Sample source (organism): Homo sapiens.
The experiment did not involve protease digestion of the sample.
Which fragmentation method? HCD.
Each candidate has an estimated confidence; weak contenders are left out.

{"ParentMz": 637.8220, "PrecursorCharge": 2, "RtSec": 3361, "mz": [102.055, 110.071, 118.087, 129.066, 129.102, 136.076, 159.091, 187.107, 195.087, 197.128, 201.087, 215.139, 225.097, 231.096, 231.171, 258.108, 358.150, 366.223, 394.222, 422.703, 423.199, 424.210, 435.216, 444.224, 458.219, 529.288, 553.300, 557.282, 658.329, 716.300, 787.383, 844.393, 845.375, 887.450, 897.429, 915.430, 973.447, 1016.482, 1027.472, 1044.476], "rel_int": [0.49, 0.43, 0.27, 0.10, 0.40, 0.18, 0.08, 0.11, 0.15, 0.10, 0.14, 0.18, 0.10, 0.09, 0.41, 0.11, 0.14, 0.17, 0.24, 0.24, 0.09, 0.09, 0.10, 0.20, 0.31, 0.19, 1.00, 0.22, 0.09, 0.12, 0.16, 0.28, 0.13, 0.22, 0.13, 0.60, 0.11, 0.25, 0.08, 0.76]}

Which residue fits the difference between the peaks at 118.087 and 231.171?
The gap comes to 113.084. The residue that fits is leucine or isoleucine (L/I), residue mass 113.084.

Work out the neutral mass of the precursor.
1273.629 Da = 2 × (m/z − 1.00728).

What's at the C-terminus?
The residue is valine (V).

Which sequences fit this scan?
AKGHYTEGAELV [near certain]

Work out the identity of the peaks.
  118.087 y1 +V
  231.171 y2 +L
  394.222 b4
  557.282 b5 +Y
  658.329 b6 +T
  787.383 b7 +E
  844.393 b8 +G
  422.703 b8++
  915.430 b9 +A
  458.219 b9++
  1044.476 b10 +E
  897.429 b9-H2O
  366.223 a4
  529.288 a5
  1016.482 a10
  129.066 GA internal
  195.087 GH internal
  201.087 AE internal
  231.096 TE internal
  258.108 EGA internal
  358.150 GHY internal
  102.055 Imm-E
  110.071 Imm-H
  136.076 Imm-Y

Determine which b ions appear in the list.
b4, b5, b6, b7, b8, b9 and b10.

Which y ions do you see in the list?
y1 and y2.